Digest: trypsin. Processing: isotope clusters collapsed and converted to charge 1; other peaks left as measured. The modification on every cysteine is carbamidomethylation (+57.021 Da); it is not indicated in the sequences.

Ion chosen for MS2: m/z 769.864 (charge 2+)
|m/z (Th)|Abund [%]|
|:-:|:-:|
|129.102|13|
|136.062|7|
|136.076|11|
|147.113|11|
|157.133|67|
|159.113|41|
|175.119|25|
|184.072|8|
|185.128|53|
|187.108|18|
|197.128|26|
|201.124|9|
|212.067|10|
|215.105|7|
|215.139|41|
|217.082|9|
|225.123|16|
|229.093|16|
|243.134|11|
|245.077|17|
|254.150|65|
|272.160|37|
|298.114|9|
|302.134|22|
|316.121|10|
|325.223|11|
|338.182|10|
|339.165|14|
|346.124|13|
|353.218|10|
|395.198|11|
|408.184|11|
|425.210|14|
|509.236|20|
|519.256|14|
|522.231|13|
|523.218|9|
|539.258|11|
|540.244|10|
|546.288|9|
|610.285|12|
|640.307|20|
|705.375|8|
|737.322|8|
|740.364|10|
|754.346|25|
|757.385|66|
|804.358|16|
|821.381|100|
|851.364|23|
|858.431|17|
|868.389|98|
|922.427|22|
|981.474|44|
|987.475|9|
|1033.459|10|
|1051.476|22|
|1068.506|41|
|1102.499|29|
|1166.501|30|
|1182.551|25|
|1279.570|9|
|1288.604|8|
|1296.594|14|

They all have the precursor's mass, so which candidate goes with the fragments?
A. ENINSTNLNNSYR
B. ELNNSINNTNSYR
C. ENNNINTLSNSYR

B fits best. b and y ions matched to peaks: 7 for A, 12 for B and 4 for C.

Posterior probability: 99%
Peak identities: 136.076: Y immonium, 175.119: y_1, 215.139: a_2, 225.123: b_2-H2O, 243.134: b_2, 338.182: y_2, 339.165: b_3-H2O, 408.184: y_3-NH3, 425.210: y_3, 522.231: y_4-NH3, 539.258: y_4, 540.244: b_5-H2O, 640.307: y_5, 737.322: y_6-NH3, 754.346: y_6, 851.364: y_7-NH3, 868.389: y_7, 981.474: y_8, 1051.476: y_9-NH3, 1068.506: y_9, 1182.551: y_10, 1279.570: y_11-NH3, 1296.594: y_11